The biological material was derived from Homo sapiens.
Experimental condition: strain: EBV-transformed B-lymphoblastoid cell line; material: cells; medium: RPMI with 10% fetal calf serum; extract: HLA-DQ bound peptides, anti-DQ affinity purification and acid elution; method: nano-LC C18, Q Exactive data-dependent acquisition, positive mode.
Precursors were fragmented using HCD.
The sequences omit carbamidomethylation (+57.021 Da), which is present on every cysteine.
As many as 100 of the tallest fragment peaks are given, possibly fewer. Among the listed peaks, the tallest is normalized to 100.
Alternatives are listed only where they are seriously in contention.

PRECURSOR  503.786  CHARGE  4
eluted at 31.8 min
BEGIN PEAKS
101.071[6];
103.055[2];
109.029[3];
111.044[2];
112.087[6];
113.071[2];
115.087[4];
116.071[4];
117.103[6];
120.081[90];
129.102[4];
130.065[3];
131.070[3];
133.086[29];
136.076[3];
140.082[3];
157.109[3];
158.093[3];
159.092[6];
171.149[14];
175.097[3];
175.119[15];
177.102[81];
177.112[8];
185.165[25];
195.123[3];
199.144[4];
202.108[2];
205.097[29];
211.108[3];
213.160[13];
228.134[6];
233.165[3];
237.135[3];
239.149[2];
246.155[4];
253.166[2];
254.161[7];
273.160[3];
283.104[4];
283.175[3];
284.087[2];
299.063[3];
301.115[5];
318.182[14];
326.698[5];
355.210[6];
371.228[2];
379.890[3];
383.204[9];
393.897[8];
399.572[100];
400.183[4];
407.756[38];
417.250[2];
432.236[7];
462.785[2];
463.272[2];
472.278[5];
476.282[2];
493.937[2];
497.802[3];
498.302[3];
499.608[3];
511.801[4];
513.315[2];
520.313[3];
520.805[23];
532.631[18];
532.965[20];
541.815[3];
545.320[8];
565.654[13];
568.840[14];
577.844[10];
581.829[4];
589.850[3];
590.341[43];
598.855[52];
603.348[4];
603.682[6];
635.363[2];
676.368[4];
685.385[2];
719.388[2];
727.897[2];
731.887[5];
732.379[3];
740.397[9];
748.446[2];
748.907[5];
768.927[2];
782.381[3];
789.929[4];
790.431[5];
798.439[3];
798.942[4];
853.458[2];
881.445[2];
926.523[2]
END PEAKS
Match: GFLVVQGDPRELRLWAR
Chance of being right: 0.99
Close rivals: none in contention
PTMs: none; Monoisotopic mass: 2011.1116 Da; Organism: Homo sapiens; Precursor neutral mass: 2011.115 Da; Order not fixed by the main ion series: G1-F2, Q6-D8, P9-R10, L12-R13
What each peak is: {"101.071": "Q immonium", "112.087": "R-NH3 immonium", "120.081": "F immonium", "157.109": "y(1)-H2O", "158.093": "y(1)-NH3", "159.092": "W immonium", "171.149": "VV-CO internal", "175.119": "y(1)", "177.102": "a(2)", "185.165": "LV-CO internal", "199.144": "VV internal", "205.097": "b(2)", "213.160": "LV internal", "228.134": "VQ internal", "246.155": "y(2)", "254.161": "PR internal", "273.160": "y(4)^2", "301.115": "QGD internal", "318.182": "b(3)", "383.204": "PRE internal", "399.572": "y(9)^3", "400.183": "VQGD internal", "407.756": "y(6)^2", "417.250": "b(4)", "432.236": "y(3)", "463.272": "y(7)-H2O^2", "472.278": "y(7)^2", "499.608": "y(12)^3", "532.631": "y(13)^3", "532.965": "y(13)^3 M+1", "541.815": "y(8)-NH3^2", "545.320": "y(4)", "565.654": "y(14)^3", "589.850": "y(9)-H2O^2", "590.341": "y(9)-NH3^2", "598.855": "y(9)^2", "603.348": "y(15)^3", "603.682": "y(15)^3 M+1", "676.368": "y(11)-NH3^2", "740.397": "y(12)-NH3^2", "748.907": "y(12)^2", "789.929": "y(13)-NH3^2", "790.431": "y(13)-NH3^2 M+1", "798.439": "y(13)^2", "798.942": "y(13)^2 M+1", "926.523": "y(7)-NH3"}